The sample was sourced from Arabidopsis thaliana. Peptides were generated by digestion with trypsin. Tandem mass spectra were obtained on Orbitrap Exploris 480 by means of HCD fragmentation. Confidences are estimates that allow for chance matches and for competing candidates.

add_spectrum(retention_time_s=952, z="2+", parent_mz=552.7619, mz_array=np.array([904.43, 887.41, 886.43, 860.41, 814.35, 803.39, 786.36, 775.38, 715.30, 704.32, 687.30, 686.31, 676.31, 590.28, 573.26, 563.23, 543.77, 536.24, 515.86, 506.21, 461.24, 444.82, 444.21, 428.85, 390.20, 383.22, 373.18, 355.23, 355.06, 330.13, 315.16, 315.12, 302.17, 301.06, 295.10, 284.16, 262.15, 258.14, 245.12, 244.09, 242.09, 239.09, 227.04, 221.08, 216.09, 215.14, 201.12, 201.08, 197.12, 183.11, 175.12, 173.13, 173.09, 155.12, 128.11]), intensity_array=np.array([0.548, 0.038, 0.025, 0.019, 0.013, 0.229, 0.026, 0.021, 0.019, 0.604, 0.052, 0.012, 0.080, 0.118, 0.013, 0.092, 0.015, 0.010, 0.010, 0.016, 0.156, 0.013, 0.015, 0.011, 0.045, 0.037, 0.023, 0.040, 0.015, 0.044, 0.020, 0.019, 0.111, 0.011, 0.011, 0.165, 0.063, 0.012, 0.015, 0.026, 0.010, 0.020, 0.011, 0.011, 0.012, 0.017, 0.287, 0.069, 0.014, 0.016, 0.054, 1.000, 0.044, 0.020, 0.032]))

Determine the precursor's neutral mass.
The value is 1103.509 Da, the product of (m/z − 1.00728) and 2.

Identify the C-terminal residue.
The residue is arginine (R).

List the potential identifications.
AEEVLGGNC(cam)R (highly likely, 90%)

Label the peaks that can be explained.
y1 +R 175.12; y4 +GNC(cam) 506.21; y5 +G 563.23; y6 +L 676.31; y7 +V 775.38; y8 +E 904.43; b2 +AE 201.08; b3 +E 330.13; a2 173.09
Apparently also in the isolation window: SITVNEAQSR (2+), giving b2 201.12; y2 262.15; b3 302.17; y3 390.20; y4 461.24; y5 590.28; y6 704.32; y7 803.39